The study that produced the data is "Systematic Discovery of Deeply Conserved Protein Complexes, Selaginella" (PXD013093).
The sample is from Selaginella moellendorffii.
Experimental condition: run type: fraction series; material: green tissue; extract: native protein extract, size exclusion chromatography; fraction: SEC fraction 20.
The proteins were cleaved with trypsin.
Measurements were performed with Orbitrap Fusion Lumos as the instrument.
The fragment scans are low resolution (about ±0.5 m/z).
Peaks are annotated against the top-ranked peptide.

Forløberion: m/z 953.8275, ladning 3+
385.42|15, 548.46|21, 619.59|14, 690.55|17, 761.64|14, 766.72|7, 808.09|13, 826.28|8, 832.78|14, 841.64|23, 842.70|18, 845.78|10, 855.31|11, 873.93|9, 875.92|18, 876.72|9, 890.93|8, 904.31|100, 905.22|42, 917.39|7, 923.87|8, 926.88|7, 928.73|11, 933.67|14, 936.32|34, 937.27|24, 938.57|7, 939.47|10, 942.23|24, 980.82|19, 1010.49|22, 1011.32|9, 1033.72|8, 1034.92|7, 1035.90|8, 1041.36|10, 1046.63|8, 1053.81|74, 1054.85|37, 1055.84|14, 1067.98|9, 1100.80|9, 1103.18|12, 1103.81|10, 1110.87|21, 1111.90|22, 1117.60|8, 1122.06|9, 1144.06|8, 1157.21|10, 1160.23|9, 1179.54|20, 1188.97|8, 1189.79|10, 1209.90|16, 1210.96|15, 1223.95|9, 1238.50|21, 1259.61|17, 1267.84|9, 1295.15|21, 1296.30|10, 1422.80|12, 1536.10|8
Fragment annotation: 385.42 y(3), 548.46 y(4), 619.59 y(5), 690.55 y(6), 761.64 y(7), 832.78 y(8), 933.67 y(9), 1536.10 y(15), 826.28 y(16)^2, 875.92 y(17)^2, 904.31 y(18)^2, 1010.49 y(20)^2, 841.64 b(8), 1053.81 b(10), 1110.87 b(11), 1209.90 b(12), 1238.50 b(25)^2, 1295.15 b(26)^2, 1041.36 b(21)-18^2, 1054.85 b(10) isotope, 1210.96 b(12) isotope
Peptide: DAVEVLDVIVGVDDLDSATTAAAAYIPR, very likely, 90%
Mods: none | Theoretical neutral mass: 2858.4549 Da | Precursor error: +2.0 ppm | Observed mass: 2858.461 Da | Order taken from the database: D1-V8, I9-V10, D14-T19, P27-R28